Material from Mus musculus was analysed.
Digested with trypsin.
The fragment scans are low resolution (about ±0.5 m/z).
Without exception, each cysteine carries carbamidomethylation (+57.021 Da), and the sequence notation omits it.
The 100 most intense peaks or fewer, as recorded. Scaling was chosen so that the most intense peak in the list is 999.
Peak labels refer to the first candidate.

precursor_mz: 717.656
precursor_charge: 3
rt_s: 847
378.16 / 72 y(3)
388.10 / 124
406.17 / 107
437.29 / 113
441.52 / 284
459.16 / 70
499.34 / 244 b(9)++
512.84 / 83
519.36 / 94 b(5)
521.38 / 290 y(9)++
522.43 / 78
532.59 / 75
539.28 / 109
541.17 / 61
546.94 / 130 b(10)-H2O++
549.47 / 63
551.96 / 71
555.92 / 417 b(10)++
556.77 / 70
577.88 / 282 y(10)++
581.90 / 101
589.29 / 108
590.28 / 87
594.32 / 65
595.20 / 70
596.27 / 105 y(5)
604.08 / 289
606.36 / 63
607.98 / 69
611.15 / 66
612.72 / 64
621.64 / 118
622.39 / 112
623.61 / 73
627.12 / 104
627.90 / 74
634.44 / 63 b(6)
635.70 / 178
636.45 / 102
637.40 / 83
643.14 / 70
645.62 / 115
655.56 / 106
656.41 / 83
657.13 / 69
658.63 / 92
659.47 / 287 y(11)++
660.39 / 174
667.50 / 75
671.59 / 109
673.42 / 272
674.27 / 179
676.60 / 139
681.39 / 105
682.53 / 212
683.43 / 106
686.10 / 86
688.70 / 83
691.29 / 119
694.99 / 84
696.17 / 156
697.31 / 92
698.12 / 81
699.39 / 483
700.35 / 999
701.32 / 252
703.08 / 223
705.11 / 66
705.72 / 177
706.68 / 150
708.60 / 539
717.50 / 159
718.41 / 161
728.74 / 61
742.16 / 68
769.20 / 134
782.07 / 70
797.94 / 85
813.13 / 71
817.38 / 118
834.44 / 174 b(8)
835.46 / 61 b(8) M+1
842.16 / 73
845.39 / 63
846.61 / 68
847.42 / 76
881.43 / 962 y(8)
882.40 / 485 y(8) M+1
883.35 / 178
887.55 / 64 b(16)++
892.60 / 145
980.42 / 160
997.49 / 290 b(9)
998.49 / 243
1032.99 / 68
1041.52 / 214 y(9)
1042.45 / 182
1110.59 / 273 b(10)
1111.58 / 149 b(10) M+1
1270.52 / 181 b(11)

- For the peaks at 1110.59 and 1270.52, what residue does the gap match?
  Subtraction gives 159.93, which matches the residue mass of cysteine (C) with carbamidomethylation (160.03).

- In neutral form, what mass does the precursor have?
  The expression (m/z − 1.00728) × 3 evaluates to 2149.946 Da.

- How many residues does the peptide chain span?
  It contains 19 residues.

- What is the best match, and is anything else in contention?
  EGANFDSIYICPSTFACAK [very strong, 99%]

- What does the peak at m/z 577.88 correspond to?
  Peak at m/z 577.88, assigned y(10)++: the last 10 residues (ICPSTFACAK), charge 2+.